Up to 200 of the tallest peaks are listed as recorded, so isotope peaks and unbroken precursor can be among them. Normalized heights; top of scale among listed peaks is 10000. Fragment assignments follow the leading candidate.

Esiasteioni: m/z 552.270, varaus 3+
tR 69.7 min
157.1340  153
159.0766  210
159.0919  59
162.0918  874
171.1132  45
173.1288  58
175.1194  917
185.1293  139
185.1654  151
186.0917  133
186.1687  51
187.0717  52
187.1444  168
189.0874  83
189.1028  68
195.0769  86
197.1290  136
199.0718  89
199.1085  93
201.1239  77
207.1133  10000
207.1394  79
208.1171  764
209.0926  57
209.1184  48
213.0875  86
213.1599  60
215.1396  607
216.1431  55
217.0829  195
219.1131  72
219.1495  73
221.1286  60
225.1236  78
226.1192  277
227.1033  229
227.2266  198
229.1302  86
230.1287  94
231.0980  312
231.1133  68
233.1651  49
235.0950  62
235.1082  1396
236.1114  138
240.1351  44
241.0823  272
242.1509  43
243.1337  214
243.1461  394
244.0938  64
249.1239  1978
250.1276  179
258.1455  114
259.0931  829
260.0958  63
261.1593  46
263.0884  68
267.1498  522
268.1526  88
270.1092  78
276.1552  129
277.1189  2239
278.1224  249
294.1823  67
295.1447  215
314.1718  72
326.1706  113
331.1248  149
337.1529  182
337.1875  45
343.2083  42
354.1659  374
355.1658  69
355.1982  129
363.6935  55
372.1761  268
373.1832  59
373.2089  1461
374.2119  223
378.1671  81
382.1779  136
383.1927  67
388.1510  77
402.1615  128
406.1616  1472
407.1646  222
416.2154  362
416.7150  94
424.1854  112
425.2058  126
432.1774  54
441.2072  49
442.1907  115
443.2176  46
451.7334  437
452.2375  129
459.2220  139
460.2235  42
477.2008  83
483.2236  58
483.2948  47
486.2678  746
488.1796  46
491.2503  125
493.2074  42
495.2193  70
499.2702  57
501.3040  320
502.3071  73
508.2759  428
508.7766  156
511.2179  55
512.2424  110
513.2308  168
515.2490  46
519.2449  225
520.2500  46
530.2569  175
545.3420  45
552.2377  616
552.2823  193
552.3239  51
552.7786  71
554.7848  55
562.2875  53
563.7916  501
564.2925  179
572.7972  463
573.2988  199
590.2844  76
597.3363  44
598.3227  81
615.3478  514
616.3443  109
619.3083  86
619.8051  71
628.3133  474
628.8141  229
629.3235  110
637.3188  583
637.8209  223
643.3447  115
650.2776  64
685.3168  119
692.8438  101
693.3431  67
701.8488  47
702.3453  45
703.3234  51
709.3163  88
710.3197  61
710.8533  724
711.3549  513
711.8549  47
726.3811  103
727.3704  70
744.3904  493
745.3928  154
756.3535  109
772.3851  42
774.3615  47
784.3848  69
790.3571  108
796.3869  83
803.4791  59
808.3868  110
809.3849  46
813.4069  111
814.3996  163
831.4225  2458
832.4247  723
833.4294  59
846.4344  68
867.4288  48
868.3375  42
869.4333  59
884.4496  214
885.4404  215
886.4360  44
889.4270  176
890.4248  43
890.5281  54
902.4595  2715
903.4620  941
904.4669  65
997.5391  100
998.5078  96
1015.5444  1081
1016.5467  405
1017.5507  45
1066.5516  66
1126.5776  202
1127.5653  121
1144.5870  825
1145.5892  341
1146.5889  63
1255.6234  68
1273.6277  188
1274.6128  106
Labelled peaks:
LA-CO internal 157.1340
AS internal 159.0766
LA internal 185.1293
SE-CO internal 189.0874
SE-H2O internal 199.0718
PE-CO internal 199.1085
a2 207.1133
a2 iso1 208.1171
PE-H2O internal 209.0926
a2 iso2 209.1184
EL-CO internal 215.1396
EL-CO internal iso1 216.1431
SE internal 217.0829
EL-H2O internal 225.1236
PE internal 227.1033
EE-CO internal 231.0980
b2 235.1082
b2 iso1 236.1114
EE-H2O internal 241.0823
y4-H2O++ 242.1509
EL internal 243.1337
NK internal 243.1461
EN internal 244.0938
FE-CO internal 249.1239
FE-CO internal iso1 250.1276
y2-H2O 258.1455
EE internal 259.0931
EE internal iso1 260.0958
FF-CO internal 267.1498
FF-CO internal iso1 268.1526
y2 276.1552
FE internal 277.1189
FE internal iso1 278.1224
FF internal 295.1447
ELA internal 314.1718
SEN internal 331.1248
EEL-H2O internal 354.1659
EEL-H2O internal iso1 355.1658
y3-H2O 355.1982
y6-H2O++ 363.6935
EEL internal 372.1761
EEL internal iso1 373.1832
y3 373.2089
y3 iso1 374.2119
b3 382.1779
FEE-H2O internal 388.1510
ASEN internal 402.1615
FEE internal 406.1616
FEE internal iso1 407.1646
y7++ 416.2154
y7++ iso1 416.7150
FFE internal 424.1854
y8-NH3++ 443.2176
y8++ 451.7334
y8++ iso1 452.2375
SENK internal 459.2220
SENK internal iso1 460.2235
a4 483.2236
y4-H2O 483.2948
b4-H2O 493.2074
y9-H2O++ 499.2702
y4 501.3040
y4 iso1 502.3071
y9++ 508.2759
y9++ iso1 508.7766
b4 511.2179
FEEL internal 519.2449
FEEL internal iso1 520.2500
y10-H2O++ 563.7916
y10-H2O++ iso1 564.2925
y10++ 572.7972
y10++ iso1 573.2988
y5-H2O 597.3363
y5-NH3 598.3227
y5 615.3478
y11-H2O++ 628.3133
y11-H2O++ iso1 628.8141
y11++ 637.3188
y11++ iso1 637.8209
y12-H2O++ 701.8488
y12-H2O++ iso1 702.3453
y12++ 710.8533
y12++ iso1 711.3549
y12++ iso2 711.8549
y6-H2O 726.3811
y6-NH3 727.3704
y6 744.3904
y6 iso1 745.3928
y13++ 784.3848
y7-H2O 813.4069
y7-NH3 814.3996
y7 831.4225
y7 iso1 832.4247
y7 iso2 833.4294
y8-H2O 884.4496
y8-NH3 885.4404
y8-NH3 iso1 886.4360
y8 902.4595
y8 iso1 903.4620
y8 iso2 904.4669
y9-H2O 997.5391
y9 1015.5444
y9 iso1 1016.5467
y9 iso2 1017.5507
y10-H2O 1126.5776
y10-NH3 1127.5653
y10 1144.5870
y10 iso1 1145.5892
y10 iso2 1146.5889
y11-H2O 1255.6234
y11 1273.6277
Call: SFFEELASENKPEK
Estimated probability: 99%
Elemental formula: C74H111N17O26; Calculated monoisotopic mass: 1653.7886 Da; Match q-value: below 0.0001; Organism: Danio rerio; Observed mass: 1653.788 Da

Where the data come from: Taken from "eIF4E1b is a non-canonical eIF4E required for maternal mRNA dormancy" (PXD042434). Organism: Danio rerio. Anti-GFP agarose immunoprecipitation from oocyte or embryo lysates, on-bead tryptic digestion; nanoLC (PepMap C18, 120 min gradient) on Orbitrap Exploris 480 or Orbitrap Eclipse with FAIMS, data-dependent acquisition. The proteins had been digested by trypsin. How were the ions fragmented? By HCD.